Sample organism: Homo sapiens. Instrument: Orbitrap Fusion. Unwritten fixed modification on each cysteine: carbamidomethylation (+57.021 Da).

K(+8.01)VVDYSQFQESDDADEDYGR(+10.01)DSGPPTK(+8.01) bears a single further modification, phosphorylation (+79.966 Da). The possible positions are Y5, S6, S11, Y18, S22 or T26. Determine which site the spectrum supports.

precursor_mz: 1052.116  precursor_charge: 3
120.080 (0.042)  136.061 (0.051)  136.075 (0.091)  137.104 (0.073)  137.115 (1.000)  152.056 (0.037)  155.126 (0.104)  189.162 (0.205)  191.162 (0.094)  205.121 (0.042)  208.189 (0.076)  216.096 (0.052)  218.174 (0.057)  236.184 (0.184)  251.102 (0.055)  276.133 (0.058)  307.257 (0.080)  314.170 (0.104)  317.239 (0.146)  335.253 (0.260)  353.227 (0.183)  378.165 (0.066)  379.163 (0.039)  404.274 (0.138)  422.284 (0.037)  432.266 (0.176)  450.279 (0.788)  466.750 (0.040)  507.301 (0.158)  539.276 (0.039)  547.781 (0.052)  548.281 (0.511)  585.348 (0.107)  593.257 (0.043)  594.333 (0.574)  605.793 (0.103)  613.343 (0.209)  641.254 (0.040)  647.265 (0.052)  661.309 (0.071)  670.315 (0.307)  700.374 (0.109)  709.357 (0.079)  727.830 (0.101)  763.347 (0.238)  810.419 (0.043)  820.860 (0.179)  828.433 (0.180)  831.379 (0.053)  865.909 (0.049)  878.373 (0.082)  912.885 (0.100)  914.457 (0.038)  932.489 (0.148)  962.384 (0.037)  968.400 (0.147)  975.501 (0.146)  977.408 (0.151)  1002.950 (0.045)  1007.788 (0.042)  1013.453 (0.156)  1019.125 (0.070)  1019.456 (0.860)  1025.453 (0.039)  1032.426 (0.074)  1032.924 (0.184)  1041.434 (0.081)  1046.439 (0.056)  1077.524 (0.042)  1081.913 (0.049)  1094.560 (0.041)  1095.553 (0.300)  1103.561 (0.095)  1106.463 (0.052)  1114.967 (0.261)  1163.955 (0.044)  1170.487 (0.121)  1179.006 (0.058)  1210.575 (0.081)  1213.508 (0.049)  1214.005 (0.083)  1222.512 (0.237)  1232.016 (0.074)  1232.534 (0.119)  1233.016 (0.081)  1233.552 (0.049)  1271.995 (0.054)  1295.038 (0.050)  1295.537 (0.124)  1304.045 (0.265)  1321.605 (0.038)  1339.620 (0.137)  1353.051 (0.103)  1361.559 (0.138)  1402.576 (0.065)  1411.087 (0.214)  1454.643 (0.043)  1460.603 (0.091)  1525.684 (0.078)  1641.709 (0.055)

What is seen for b6 at 700.374, b7 at 828.433 and b8 at 975.501 fits S11 and does not fit S6. Judged by b5 at 613.343, b7 at 828.433 and b8 at 975.501, the fit is to S11 and not to Y5. It is S11, and not Y18, that fits y10^2 at 548.281, y12^2 at 670.315 and y10 at 1095.553. It is on S11, making the peptide K(+8.01)VVDYSQFQES(+79.97)DDADEDYGR(+10.01)DSGPPTK(+8.01).

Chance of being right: 99%
Ion assignments:
* 136.075 = Y immonium
* 137.115 = y1-18
* 155.126 = y1
* 208.189 = a2
* 216.096 = int SQ
* 218.174 = b2-18
* 236.184 = b2
* 251.102 = int YS
* 276.133 = int QF
* 307.257 = a3
* 314.170 = int VVD
* 317.239 = b3-18
* 335.253 = b3
* 353.227 = y3
* 378.165 = int VDY
* 379.163 = int YSQ
* 422.284 = a4
* 432.266 = b4-18
* 450.279 = b4
* 466.750 = y9^2
* 507.301 = y5
* 539.276 = y10-18^2
* 548.281 = y10^2
* 585.348 = a5
* 594.333 = y6
* 605.793 = y11^2
* 613.343 = b5
* 661.309 = y12-18^2
* 670.315 = y12^2
* 700.374 = b6
* 709.357 = y7
* 727.830 = y13^2
* 763.347 = y14^2
* 810.419 = b7-18
* 820.860 = y15^2
* 828.433 = b7
* 878.373 = y16^2
* 912.885 = y17-98^2
* 932.489 = y9
* 975.501 = b8
* 977.408 = y18-98^2
* 1019.456 = p-98^3
* 1041.434 = y19-98^2
* 1046.439 = p-17^3
* 1081.913 = y19-17^2
* 1095.553 = y10
* 1103.561 = b9
* 1114.967 = y20-98^2
* 1163.955 = y20^2
* 1179.006 = y21-98^2
* 1210.575 = y11
* 1222.512 = y22-98^2
* 1232.016 = b21-98^2
* 1232.534 = b21-98^2+i
* 1233.016 = b21-98^2+2i
* 1271.995 = b21-18^2
* 1304.045 = b23-98^2
* 1321.605 = y12-18
* 1339.620 = y12
* 1361.559 = y24-98^2
* 1411.087 = y25-98^2
* 1454.643 = y13
* 1525.684 = y14